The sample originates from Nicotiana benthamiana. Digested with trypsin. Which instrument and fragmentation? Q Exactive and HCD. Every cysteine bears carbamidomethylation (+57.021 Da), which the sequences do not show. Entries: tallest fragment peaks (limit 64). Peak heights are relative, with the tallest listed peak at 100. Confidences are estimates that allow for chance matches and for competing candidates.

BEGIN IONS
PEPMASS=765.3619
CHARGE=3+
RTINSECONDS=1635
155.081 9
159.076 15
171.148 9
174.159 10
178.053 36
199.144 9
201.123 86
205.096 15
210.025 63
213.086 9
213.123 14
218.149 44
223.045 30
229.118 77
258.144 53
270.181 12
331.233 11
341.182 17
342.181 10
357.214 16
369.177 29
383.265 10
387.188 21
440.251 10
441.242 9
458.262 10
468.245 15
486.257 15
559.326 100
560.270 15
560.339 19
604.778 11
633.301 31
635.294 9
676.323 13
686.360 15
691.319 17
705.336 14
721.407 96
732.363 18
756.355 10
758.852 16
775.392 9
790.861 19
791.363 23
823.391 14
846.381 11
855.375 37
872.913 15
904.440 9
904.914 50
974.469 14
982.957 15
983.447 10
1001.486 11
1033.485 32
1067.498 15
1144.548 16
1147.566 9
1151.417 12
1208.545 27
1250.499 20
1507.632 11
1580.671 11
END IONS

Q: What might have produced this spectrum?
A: VETGVVEGDTVSM(ox)HYDPMIAK 0.99

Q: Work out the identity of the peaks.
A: 159.076 -> internal-TG, 171.148 -> internal-VV-CO, 199.144 -> internal-VV, 201.123 -> a2, 213.086 -> internal-DP, 218.149 -> y2, 229.118 -> b2, 258.144 -> internal-TGV, 331.233 -> y3, 357.214 -> internal-TGVV, 369.177 -> b4-H2O, 387.188 -> b4, 458.262 -> a5, 468.245 -> b5-H2O, 486.257 -> b5, 559.326 -> y5, 604.778 -> y10^2, 790.861 -> y14^2, 791.363 -> y14^2+i, 846.381 -> y15-H2O^2, 855.375 -> y15^2, 872.913 -> y16-CH4SO^2, 904.914 -> y16^2, 974.469 -> y8, 982.957 -> y18^2, 1001.486 -> y19-CH4SO^2, 1033.485 -> y19^2, 1144.548 -> y10-CH4SO, 1208.545 -> y10